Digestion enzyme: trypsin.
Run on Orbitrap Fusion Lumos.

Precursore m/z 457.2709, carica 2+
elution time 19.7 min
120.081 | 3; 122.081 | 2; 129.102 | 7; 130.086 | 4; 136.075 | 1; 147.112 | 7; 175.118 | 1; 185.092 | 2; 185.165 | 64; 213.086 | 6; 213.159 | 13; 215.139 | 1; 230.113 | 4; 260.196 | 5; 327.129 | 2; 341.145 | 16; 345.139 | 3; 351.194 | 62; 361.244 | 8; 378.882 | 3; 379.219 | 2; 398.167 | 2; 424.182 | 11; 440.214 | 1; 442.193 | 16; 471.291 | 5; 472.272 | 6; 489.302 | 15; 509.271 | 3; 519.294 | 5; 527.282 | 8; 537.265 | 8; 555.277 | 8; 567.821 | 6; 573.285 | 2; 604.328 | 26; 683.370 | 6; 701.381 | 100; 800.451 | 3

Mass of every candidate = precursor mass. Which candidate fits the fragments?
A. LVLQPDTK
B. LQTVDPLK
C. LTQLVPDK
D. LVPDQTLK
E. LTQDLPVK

D fits best. Matched b and y ion counts: 5 for A, 4 for B, 3 for C, 9 for D and 3 for E.

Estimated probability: 99%
Fragment annotation: 129.102 = y1-H2O, 130.086 = y1-NH3, 147.112 = y1, 185.092 = internal-PD-CO, 185.165 = a2, 213.086 = internal-PD, 213.159 = b2, 215.139 = internal-TL, 230.113 = internal-QT, 260.196 = y2, 327.129 = internal-DQT-H2O, 341.145 = internal-PDQ, 345.139 = internal-DQT, 351.194 = y6²⁺, 361.244 = y3, 440.214 = internal-VPDQ, 442.193 = internal-PDQT, 471.291 = y4-H2O, 472.272 = y4-NH3, 489.302 = y4, 555.277 = internal-PDQTL, 604.328 = y5, 683.370 = y6-H2O, 701.381 = y6, 800.451 = y7